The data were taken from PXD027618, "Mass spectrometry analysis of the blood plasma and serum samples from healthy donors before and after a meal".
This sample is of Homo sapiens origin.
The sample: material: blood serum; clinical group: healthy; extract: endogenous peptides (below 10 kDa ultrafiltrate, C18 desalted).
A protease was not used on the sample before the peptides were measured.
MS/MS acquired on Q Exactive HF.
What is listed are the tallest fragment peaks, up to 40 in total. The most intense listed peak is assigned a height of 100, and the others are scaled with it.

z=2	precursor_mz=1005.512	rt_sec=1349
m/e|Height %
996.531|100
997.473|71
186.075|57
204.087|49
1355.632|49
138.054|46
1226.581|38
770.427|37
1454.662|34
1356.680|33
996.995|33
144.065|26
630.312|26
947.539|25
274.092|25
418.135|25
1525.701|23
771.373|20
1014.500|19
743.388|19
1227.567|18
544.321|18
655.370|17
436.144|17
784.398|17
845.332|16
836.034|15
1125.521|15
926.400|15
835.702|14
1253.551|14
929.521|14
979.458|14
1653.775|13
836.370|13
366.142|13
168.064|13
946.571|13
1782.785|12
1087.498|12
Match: KVEQAVETEPEPELRQQ (99%)
Mods: none
Molecular formula: C85H140N24O32
Calculated mass: 2009.0065 Da
Explained intensity: 50%
Observed mass: 2009.009 Da
Residues whose order the peaks leave open: K1-V2, P10-E11, P12-E13, L14-Q17
Peak identities: 544.32 y4, 655.37 b6, 770.43 y6, 784.40 b7, 979.46 y8-17, 996.53 y8, 997.00 parent-17^2, 997.47 b9-17, 1014.50 b9, 1125.52 y9, 1226.58 y10, 1227.57 y10 iso1, 1355.63 y11, 1454.66 y12, 1525.70 y13, 1653.78 y14, 1782.79 y15